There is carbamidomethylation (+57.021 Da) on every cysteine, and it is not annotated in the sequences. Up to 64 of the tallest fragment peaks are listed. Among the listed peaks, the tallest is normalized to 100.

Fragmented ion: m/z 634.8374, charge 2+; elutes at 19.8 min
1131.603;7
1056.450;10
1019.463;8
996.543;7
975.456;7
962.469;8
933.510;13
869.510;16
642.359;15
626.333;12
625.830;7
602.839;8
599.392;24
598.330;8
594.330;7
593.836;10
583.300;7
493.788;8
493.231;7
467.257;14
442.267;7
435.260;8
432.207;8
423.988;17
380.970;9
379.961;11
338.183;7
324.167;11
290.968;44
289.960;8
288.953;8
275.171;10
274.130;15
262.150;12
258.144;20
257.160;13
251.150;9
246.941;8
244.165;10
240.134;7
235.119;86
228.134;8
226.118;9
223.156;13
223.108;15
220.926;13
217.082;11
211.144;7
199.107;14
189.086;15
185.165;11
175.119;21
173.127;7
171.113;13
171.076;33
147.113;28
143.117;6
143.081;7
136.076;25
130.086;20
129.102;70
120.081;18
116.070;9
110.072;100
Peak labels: 110.07 imm(H), 129.10 y1-H2O+, 130.09 y1-NH3+, 147.11 y1+, 235.12 b2+, 257.16 y2-H2O+, 258.14 y2-NH3+, 275.17 y2+, 432.21 b8-H2O++, 435.26 y8-CH4SO++, 442.27 int(LSIQ), 467.26 y8++, 602.84 precursor-CH4SO++, 625.83 precursor-H2O++, 869.51 y8-CH4SO+, 933.51 y8+, 1131.60 y10+
Leading candidate: HPTPTM[+15.9949]LSIQK - high
Elemental formula: C55H93N15O17S; Matched intensity: 43%; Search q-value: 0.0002; Protein: Transcription elongation regulator 1 (TCERG1, O14776); Location: 589-599; Taxon: Homo sapiens

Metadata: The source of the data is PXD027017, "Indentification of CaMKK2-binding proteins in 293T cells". Biological source: Homo sapiens. Recorded for this sample: strain: HEK293T; material: cells; genotype: Flag empty vector; treatment: pull-down control (Flag empty vector); extract: anti-Flag immunoprecipitate. Proteolysis: trypsin. MS instrument: Q Exactive | fragmentation: HCD.